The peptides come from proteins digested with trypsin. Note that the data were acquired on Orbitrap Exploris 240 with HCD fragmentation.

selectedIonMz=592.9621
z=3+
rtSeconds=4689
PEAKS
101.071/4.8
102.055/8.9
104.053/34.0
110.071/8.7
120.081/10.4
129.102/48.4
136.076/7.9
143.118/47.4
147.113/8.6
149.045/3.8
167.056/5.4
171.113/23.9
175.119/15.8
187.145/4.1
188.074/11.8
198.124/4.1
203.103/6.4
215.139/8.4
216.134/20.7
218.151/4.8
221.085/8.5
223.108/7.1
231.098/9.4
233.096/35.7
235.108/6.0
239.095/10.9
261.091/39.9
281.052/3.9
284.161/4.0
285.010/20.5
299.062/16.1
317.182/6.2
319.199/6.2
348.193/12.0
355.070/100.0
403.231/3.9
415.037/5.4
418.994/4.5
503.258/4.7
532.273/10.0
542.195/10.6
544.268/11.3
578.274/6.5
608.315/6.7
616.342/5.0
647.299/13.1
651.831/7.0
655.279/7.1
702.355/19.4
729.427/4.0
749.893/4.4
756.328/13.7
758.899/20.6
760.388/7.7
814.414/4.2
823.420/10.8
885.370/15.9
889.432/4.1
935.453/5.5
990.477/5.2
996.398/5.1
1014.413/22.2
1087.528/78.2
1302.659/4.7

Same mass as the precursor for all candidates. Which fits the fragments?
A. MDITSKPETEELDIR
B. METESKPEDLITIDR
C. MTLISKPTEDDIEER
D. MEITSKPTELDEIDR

The peptide is MEITSKPTELDEIDR (D).

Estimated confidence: firm, 99%
Assigned peaks:
175.119: y1
403.231: y3
532.273: y4
647.299: y5
760.388: y6
889.432: y7
990.477: y8
1087.528: y9
544.268: y9 2+
608.315: y10 2+
1302.659: y11
651.831: y11 2+
702.355: y12 2+
758.899: y13 2+
823.420: y14 2+
261.091: b2
749.893: y13-H2O 2+
814.414: y14-H2O 2+
233.096: a2
317.182: internal-TSK
102.055: imm(E)
104.053: imm(M)